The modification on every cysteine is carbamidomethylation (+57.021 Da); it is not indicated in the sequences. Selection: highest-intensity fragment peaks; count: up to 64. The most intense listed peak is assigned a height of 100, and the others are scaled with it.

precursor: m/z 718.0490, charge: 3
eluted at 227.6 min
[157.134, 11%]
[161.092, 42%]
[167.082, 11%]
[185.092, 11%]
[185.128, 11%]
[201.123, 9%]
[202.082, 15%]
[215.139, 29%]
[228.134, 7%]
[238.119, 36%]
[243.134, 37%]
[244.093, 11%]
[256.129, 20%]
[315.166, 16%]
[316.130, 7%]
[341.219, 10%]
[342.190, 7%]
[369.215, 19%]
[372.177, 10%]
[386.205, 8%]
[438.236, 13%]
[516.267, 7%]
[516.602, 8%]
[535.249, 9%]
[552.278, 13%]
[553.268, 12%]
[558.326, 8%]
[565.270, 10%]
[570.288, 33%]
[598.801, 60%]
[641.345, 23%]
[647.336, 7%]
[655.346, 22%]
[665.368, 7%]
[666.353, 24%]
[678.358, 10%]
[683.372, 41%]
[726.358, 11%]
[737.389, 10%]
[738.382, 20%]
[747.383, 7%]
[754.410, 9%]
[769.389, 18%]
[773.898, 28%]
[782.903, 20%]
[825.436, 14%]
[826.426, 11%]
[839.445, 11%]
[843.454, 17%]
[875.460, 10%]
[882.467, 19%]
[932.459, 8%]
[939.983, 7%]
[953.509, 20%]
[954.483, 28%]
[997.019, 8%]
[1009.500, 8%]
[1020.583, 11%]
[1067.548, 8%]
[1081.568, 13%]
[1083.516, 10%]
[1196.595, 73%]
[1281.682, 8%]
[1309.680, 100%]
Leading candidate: LEEFLHLAQDLPSALSNLAA (99%)
Mods: none
Explained intensity: 69%
Observed mass: 2151.125 Da
Order not fixed by the main ion series: L1-E2, F4-H6, P12-S13, S16-N17
Ion assignments:
internal LA-CO	157.134
y2	161.092
internal PS-H2O	167.082
internal PS	185.092
internal LA	185.128
internal LS	201.123
internal SN	202.082
a2	215.139
internal NL	228.134
internal PSA-H2O	238.119
b2	243.134
internal QD	244.093
internal PSA	256.129
internal LSN	315.166
internal LPSA	369.215
b3	372.177
internal ALSN	386.205
internal PSALSN	570.288
b10++	598.801
b11++	655.346
b13-H2O++	738.382
b13++	747.383
b6	769.389
b14-H2O++	773.898
b14++	782.903
y9-NH3	826.426
b15++	839.445
y9	843.454
b7	882.467
b17++	939.983
b8	953.509
b9	1081.568
b10	1196.595
a11	1281.682
b11	1309.680

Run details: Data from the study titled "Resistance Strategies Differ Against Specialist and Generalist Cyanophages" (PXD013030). Experimental condition: organism: Synechococcus; treatment: cyanophage infection. The digestion used trypsin. Spectra were recorded on Q Exactive using HCD fragmentation.